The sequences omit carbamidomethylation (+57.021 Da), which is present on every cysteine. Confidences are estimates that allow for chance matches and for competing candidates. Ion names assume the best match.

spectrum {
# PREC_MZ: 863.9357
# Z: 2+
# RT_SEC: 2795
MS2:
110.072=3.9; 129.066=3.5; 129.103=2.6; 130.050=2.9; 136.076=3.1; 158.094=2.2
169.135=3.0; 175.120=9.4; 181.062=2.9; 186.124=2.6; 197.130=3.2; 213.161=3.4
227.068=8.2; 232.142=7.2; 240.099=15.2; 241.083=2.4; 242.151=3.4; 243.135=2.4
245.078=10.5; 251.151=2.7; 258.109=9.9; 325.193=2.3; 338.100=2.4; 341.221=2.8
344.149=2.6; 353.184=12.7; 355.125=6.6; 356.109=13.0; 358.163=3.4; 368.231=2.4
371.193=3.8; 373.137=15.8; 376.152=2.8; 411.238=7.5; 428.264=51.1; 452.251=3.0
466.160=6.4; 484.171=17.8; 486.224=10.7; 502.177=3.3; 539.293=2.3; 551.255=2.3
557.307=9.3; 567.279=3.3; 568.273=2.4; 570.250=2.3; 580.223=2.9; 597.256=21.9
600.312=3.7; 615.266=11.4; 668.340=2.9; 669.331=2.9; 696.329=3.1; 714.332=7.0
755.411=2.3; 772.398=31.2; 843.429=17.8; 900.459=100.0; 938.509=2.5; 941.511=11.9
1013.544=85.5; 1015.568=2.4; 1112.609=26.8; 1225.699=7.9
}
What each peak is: 129.066 -> int. GA, 158.094 -> y1-NH3, 169.135 -> int. PV-CO, 175.120 -> y1, 197.130 -> int. PV, 213.161 -> int. LV, 227.068 -> b2-H2O, 232.142 -> y2, 240.099 -> int. EQ-H2O, 242.151 -> int. QL, 245.078 -> b2, 258.109 -> int. EQ, 341.221 -> int. QLV, 353.184 -> int. EQL-H2O, 355.125 -> int. DEQ-H2O, 356.109 -> b3-H2O, 371.193 -> int. EQL, 373.137 -> int. DEQ, 411.238 -> y4-NH3, 428.264 -> y4, 484.171 -> b4-H2O, 486.224 -> int. DEQL, 502.177 -> b4, 539.293 -> y5-H2O, 557.307 -> y5, 597.256 -> b5-H2O, 615.266 -> b5, 668.340 -> y6-NH3, 696.329 -> b6-H2O, 714.332 -> b6, 772.398 -> y7, 843.429 -> y8, 900.459 -> y9, 1013.544 -> y10, 1112.609 -> y11, 1225.699 -> y12
Possible peptides:
#1 EDEQLVLGASQEPVGR, 95%
#2 EDQELVLGASQEPVGR, 5%
The order of two neighbouring residues is in doubt.
Modifications: none
Intensity explained: 86%
Species: Homo sapiens
Neutral mass: 1725.857 Da
Order taken from the database: E1-D2, E3-Q4, S10-Q11, P13-V14

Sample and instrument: Taxonomy: Homo sapiens. Fragmentation | HCD.